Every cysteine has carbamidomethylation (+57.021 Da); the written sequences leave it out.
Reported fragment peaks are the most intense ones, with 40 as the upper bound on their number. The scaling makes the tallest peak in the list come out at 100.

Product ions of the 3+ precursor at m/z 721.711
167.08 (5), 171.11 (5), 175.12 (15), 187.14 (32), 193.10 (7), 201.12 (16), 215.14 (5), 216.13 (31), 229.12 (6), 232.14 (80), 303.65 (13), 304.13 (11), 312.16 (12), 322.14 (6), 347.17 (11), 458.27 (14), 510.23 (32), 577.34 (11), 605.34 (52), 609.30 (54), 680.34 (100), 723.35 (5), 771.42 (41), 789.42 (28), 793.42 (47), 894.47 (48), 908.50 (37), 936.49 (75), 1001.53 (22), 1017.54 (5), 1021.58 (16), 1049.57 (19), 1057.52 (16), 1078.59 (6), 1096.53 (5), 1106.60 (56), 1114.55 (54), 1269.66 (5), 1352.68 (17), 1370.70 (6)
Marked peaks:
171.11: int. IG
175.12: y1
187.14: int. TI-CO
215.14: int. TI
232.14: y2
304.13: int. GYT-H2O
322.14: int. GYT
347.17: y3
458.27: b4
510.23: y4
577.34: a5
605.34: b5
609.30: y5
680.34: y6
771.42: b7-H2O
789.42: b7
793.42: y7
894.47: y8
908.50: a8
936.49: b8
1021.58: a9
1049.57: b9
1057.52: y9
1096.53: y10-H2O
1106.60: b10
1114.55: y10
1269.66: b11
1370.70: b12
Potential peptides:
  RSTIFPSFIGYTIAVYDGR 99%
Modifications: none | Molecular formula: C101H151N25O28 | Protein's organism: Streptococcus mutans | Residues the ladder does not order: R1-I4, P6-S7

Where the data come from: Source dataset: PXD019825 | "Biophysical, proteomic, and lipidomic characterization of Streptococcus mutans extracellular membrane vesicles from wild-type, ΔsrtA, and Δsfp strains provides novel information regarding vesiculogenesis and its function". The sample was taken from Streptococcus mutans serotype C. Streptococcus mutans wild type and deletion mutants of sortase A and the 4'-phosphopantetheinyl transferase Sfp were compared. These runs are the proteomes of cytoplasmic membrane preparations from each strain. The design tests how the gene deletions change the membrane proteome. Experimental condition: material: cytoplasmic membrane; medium: Terleckyj defined medium; genotype: wild type. The proteins had been digested by trypsin. What were the spectra measured on? Q Exactive HF.